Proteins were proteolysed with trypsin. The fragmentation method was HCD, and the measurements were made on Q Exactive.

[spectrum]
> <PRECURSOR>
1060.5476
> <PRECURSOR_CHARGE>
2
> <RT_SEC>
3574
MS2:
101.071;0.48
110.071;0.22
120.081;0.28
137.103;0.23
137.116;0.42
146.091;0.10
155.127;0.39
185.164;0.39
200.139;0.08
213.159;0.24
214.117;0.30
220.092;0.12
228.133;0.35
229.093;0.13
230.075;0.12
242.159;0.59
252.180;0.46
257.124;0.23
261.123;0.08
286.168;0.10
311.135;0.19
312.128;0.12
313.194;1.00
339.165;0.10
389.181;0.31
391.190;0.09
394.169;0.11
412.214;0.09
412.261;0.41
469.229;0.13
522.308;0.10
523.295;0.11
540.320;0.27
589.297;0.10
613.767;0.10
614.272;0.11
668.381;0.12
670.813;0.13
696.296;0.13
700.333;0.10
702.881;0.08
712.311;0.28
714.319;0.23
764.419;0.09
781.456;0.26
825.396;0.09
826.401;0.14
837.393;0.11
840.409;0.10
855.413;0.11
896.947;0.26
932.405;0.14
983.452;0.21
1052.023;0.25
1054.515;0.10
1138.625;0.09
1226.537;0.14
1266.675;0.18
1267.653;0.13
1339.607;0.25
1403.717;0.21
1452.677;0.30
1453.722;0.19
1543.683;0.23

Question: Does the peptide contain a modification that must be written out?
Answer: Yes. Present: a heavy SILAC label on K18.

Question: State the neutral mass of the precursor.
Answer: 2119.081 Da [(m/z − 1.00728) × 2].

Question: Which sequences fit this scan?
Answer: LVDNFQHEENLLQQVASK[Label:13C(6)15N(2)]
ID confidence: 99%

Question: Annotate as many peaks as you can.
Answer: 155.127 y1+, 242.159 y2+, 313.194 y3+, 412.261 y4+, 540.320 y5+, 668.381 y6+, 781.456 y7+, 1266.675 y11+, 1403.717 y12+, 896.947 y15++, 213.159 b2+, 589.297 b5+, 983.452 b8+, 1226.537 b10+, 613.767 b10++, 1339.607 b11+, 1452.677 b12+, 137.116 y1-H2O+, 522.308 y5-H2O+, 523.295 y5-NH3+, 700.333 b6-NH3+, 837.393 b7-NH3+, 185.164 a2+, 1052.023 p-NH3++, 200.139 int. NL-CO, 228.133 int. NL, 230.075 int. DN, 257.124 int. QQ, 101.071 imm(Q), 110.071 imm(H), 120.081 imm(F), 614.272 b10++ 13C

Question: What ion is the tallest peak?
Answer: m/z 313.194 is labelled y3+, which refers to the last 3 residues (ASK), charge 1+.

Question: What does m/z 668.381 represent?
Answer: At m/z 668.381: y6+, corresponding to the last 6 residues (QQVASK), charge 1+.

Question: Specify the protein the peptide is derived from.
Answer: E3 ubiquitin-protein ligase TRIP12 (TRIP12, Q14669), residues 629 to 646.

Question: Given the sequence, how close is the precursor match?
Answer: Referenced to the computed m/z of 1060.5467, the error is +0.8 ppm.